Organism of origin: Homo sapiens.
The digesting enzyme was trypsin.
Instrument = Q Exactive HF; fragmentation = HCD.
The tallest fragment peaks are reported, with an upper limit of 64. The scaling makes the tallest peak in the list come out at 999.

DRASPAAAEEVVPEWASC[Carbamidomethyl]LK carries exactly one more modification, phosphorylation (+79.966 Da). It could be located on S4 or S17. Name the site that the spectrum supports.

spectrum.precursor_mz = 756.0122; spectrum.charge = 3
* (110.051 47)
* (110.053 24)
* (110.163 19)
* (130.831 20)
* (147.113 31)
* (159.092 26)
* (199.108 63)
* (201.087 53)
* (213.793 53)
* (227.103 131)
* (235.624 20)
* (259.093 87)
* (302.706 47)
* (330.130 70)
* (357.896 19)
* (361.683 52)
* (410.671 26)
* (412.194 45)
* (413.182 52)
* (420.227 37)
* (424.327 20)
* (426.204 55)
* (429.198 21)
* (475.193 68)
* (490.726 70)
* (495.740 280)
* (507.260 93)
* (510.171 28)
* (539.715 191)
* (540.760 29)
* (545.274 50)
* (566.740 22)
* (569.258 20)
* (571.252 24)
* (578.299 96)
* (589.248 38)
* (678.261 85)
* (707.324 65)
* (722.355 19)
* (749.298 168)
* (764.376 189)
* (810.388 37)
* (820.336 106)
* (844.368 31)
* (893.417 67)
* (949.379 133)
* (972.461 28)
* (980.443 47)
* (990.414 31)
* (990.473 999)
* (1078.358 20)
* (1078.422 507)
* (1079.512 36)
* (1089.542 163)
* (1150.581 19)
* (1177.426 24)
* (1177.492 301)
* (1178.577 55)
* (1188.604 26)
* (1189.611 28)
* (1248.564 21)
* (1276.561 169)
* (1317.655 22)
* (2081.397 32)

Result: site S4, DRAS[Phospho]PAAAEEVVPEWASC[Carbamidomethyl]LK. For y_8 at 990.473, b_10 at 1078.422 and b_11 at 1177.492, S4 gives a match and placement on S17 gives none.

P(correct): 99%
Annotated peaks: 147.113: y_1, 420.227: y_3, 507.260: y_4, 578.299: y_5, 764.376: y_6, 893.417: y_7, 990.473: y_8, 495.740: y_8^2, 1089.542: y_9, 545.274: y_9^2, 1188.604: y_10, 1317.655: y_11, 510.171: b_4, 678.261: b_6, 749.298: b_7, 820.336: b_8, 410.671: b_8^2, 949.379: b_9, 475.193: b_9^2, 1078.422: b_10, 539.715: b_10^2, 1177.492: b_11, 589.248: b_11^2, 1276.561: b_12, 972.461: y_8-H2O, 412.194: b_4-H3PO4, 722.355: b_8-H3PO4, 361.683: b_8-H3PO4^2, 426.204: b_9-H3PO4^2, 980.443: b_10-H3PO4, 490.726: b_10-H3PO4^2, 1079.512: b_11-H3PO4, 1178.577: b_12-H3PO4, 1248.564: a_12, 199.108: internal PE-CO, 201.087: internal AE, 227.103: internal PE, 259.093: internal EE, 330.130: internal AEE, 413.182: internal PEW, 429.198: internal AEEV, 569.258: internal PAAAEE, 571.252: internal PEWAS, 159.092: imm. W, 1189.611: y_10 M+1